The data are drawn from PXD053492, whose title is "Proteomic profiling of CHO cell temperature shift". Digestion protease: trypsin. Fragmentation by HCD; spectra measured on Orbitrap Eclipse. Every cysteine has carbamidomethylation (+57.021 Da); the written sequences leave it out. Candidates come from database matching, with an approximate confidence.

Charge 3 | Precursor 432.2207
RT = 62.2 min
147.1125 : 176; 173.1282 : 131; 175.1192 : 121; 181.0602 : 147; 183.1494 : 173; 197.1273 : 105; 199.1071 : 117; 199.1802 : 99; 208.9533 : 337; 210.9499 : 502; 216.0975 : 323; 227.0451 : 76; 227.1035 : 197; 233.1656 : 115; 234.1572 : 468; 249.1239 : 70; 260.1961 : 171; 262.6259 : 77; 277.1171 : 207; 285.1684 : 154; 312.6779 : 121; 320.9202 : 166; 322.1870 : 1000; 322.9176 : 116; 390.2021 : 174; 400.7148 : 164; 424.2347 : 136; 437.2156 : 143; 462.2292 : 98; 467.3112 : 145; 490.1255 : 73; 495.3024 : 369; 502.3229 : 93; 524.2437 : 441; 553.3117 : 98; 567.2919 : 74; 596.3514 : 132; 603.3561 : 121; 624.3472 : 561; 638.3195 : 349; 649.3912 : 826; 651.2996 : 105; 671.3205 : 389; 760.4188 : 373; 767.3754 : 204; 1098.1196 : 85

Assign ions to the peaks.
175.1192 is y1; 322.1870 is y2; 437.2156 is y3; 524.2437 is y4; 262.6259 is y4^2; 671.3205 is y5; 285.1684 is b3; 495.3024 is b5; 624.3472 is b6; 312.6779 is b6^2; 467.3112 is a5; 596.3514 is a6; 390.2021 is internal LEF

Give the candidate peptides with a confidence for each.
- AGRPLEFSDFR (near certain)

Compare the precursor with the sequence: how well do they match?
The expected m/z is 432.2228, making the error -4.9 ppm.